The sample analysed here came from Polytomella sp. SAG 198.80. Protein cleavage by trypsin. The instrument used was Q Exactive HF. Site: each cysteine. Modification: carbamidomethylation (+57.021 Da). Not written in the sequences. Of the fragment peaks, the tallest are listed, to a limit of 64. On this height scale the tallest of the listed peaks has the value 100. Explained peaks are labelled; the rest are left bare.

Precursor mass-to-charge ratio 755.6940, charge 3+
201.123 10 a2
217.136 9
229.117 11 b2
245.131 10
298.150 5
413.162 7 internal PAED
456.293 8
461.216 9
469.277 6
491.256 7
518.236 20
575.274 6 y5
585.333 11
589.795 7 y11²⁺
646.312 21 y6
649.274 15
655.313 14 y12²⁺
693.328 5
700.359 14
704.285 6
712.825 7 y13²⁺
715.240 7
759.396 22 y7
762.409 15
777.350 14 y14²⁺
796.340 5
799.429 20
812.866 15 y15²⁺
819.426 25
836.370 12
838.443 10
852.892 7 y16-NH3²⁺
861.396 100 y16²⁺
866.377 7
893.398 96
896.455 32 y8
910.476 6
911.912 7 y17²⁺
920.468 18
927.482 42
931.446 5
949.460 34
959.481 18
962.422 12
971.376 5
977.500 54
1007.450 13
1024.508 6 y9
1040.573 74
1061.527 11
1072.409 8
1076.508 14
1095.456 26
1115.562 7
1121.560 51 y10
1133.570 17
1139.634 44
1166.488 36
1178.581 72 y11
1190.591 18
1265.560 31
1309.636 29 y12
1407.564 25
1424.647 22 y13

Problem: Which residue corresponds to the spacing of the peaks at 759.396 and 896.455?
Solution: The distance between the peaks is 137.059, which fits the residue mass of histidine (H), 137.059.

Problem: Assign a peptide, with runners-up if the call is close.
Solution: {"DLITTPAEDMGPQHLAAEAER": 0.99}
Another precursor seems to contribute: GTDGKVDYLIAGVGTGGTITGTGR, charge 3, m/z 756.06; its peaks: y5 491.256, y8 762.409, y9 819.426, b8 836.370, y10 920.468, b9 949.460, y11 977.500, b11 1133.570, b12 1190.591